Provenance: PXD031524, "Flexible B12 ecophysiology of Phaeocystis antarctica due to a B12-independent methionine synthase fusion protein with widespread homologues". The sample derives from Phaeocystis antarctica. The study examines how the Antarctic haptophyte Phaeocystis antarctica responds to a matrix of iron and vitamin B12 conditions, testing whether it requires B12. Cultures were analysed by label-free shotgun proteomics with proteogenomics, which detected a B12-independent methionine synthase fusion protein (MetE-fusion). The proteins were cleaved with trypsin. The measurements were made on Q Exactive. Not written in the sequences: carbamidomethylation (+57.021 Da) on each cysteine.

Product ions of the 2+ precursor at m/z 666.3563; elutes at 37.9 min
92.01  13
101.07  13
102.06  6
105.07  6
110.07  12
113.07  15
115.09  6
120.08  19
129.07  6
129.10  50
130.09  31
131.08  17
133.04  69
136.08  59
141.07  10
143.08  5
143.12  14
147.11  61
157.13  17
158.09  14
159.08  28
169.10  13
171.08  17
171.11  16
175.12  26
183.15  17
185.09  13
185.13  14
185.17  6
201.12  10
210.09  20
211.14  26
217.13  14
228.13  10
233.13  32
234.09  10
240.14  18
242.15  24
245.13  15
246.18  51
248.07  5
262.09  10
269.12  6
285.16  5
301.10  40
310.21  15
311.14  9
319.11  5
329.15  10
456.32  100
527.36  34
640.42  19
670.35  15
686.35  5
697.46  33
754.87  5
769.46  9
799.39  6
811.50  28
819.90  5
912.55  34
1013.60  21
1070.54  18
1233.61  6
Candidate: ASCTTNGLAPIVK
Confidence in the match: almost certain, 99%
Modified residues: only the fixed ones
Matched intensity: 52%
Cleavages seen: 9 of 12
Protein match: Glyceraldehyde-3-phosphate dehydrogenase (PANT1444_LOCUS10262, A0A7S0EMD8)
Residues whose order the peaks leave open: A1-S2, G7-L8, P10-I11
What each peak is:
92.01  13 ?
101.07  13 ?
102.06  6 ?
105.07  6 ?
110.07  12 ?
113.07  15 ?
115.09  6 ?
120.08  19 ?
129.07  6 ?
129.10  50 y1-H2O
130.09  31 y1-NH3
131.08  17 a2
133.04  69 C(cam) immonium
136.08  59 ?
141.07  10 b2-H2O
143.08  5 ?
143.12  14 ?
147.11  61 y1
157.13  17 ?
158.09  14 ?
159.08  28 b2
169.10  13 ?
171.08  17 ?
171.11  16 ?
175.12  26 ?
183.15  17 ?
185.09  13 ?
185.13  14 ?
185.17  6 ?
201.12  10 ?
210.09  20 ?
211.14  26 ?
217.13  14 ?
228.13  10 ?
233.13  32 ?
234.09  10 ?
240.14  18 ?
242.15  24 int GLA
245.13  15 ?
246.18  51 y2
248.07  5 ?
262.09  10 ?
269.12  6 ?
285.16  5 int NGL
301.10  40 b3-H2O
310.21  15 int PIV
311.14  9 ?
319.11  5 b3
329.15  10 ?
456.32  100 y4
527.36  34 y5
640.42  19 ?
670.35  15 ?
686.35  5 ?
697.46  33 y7
754.87  5 ?
769.46  9 ?
799.39  6 ?
811.50  28 y8
819.90  5 ?
912.55  34 y9
1013.60  21 y10
1070.54  18 ?
1233.61  6 ?